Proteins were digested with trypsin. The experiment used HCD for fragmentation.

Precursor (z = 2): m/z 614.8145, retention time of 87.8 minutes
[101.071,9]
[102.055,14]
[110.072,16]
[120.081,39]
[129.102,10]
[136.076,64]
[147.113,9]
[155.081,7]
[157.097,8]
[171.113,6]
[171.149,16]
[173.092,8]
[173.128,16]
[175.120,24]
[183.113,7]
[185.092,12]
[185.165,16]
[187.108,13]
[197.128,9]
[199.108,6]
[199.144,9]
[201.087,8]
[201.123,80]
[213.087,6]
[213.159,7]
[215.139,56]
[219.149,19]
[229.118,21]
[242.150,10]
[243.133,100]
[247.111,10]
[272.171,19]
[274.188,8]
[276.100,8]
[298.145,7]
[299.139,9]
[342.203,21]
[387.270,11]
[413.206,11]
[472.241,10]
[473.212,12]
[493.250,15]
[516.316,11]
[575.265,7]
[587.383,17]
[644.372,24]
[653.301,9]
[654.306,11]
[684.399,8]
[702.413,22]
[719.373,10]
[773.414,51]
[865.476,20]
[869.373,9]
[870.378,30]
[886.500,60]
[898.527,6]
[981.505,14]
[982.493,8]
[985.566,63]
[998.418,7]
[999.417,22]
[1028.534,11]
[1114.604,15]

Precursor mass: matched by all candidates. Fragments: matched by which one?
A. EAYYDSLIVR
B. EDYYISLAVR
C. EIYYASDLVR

A fits best. b and y ions that find a matching peak: 8 for A, 2 for B and 4 for C.

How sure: near certain
Peak labels:
* 136.076 = imm Y
* 175.120 = y1
* 702.413 = y6
* 865.476 = y7
* 587.383 = y5
* 102.055 = a1
* 387.270 = y3
* 1028.534 = y8
* 173.092 = a2
* 274.188 = y2
* 201.087 = b2
* 684.399 = y6-H2O